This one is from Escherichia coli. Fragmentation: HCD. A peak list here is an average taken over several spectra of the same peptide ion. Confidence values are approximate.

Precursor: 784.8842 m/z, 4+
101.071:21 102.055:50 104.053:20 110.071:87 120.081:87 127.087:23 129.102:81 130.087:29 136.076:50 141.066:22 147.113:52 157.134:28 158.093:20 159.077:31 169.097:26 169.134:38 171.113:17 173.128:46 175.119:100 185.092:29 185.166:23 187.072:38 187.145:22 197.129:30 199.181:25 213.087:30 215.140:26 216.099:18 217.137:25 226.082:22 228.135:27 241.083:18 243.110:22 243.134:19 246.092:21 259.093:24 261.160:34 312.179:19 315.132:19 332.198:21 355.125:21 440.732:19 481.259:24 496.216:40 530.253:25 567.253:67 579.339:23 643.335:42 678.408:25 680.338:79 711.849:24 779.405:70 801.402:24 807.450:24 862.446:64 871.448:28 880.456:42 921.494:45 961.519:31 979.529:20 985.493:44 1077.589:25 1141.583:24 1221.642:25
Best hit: AASHEALVTVEENAIMGGAGSGVNEVLM(+15.99)AHR, probability 99%
Mods: oxidation on M28; Molecular formula: C130H214N40O46S2; Calculated monoisotopic mass: 3135.5077 Da; Cleavages seen: 14 of 30; From protein: 1-deoxy-D-xylulose-5-phosphate synthase (dxs, P77488); Order taken from the database: A1-E5, E11-A14, I15-S21, G22-V23, E25-V26, M28-A29
Annotated peaks:
- 102.055: imm(E)
- 104.053: imm(M)
- 110.071: imm(H)
- 141.066: int. AS-H2O
- 158.093: y1-NH3
- 159.077: int. AS
- 175.119: y1
- 216.099: int. AGS
- 241.083: int. EE-H2O
- 243.110: int. GGAG
- 246.092: int. MGG
- 259.093: int. EE
- 312.179: y2
- 315.132: int. ENA
- 440.732: b9^2+
- 481.259: b10-H2O^2+
- 496.216: b5
- 530.253: y4
- 567.253: b6
- 579.339: y5-CH4SO
- 643.335: y5
- 678.408: y6-CH4SO
- 680.338: b7
- 711.849: b14^2+
- 779.405: b8
- 807.450: y7-CH4SO
- 871.448: y7
- 880.456: b9
- 921.494: y8-CH4SO
- 961.519: b10-H2O
- 979.529: b10
- 985.493: y8
- 1077.589: y10-CH4SO
- 1141.583: y10
- 1221.642: y12-CH4SO